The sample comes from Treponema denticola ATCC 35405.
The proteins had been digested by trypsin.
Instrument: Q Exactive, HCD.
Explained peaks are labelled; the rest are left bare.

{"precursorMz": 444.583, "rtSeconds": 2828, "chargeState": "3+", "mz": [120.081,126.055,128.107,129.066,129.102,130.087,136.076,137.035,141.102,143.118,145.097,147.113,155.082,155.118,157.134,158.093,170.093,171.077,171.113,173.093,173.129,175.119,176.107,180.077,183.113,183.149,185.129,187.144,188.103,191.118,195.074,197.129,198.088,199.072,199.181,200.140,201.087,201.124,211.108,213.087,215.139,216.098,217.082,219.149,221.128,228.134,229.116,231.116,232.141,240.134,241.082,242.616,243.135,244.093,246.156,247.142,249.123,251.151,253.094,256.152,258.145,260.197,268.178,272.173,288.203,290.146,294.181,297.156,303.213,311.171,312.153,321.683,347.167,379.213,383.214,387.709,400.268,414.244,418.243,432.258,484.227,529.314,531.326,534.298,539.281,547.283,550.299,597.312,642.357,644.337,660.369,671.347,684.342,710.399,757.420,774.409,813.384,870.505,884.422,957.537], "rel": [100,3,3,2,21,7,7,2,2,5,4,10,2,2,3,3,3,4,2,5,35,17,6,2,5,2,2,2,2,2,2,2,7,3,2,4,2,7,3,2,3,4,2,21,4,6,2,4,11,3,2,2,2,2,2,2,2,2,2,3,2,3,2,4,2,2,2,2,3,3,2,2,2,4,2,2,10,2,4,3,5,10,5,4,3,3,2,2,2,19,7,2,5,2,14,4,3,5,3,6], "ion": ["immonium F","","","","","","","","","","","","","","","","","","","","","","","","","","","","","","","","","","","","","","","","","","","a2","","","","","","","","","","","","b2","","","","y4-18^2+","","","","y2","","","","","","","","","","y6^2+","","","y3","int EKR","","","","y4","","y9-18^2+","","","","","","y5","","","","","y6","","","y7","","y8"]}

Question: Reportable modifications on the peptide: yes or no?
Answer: No.

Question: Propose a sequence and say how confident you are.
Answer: FVQSIIDEKRP
Posterior probability: 0.99
Close rivals: -

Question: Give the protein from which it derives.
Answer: Cinnamoyl ester hydrolase (cinI, Q73QT5), residues 271 to 281.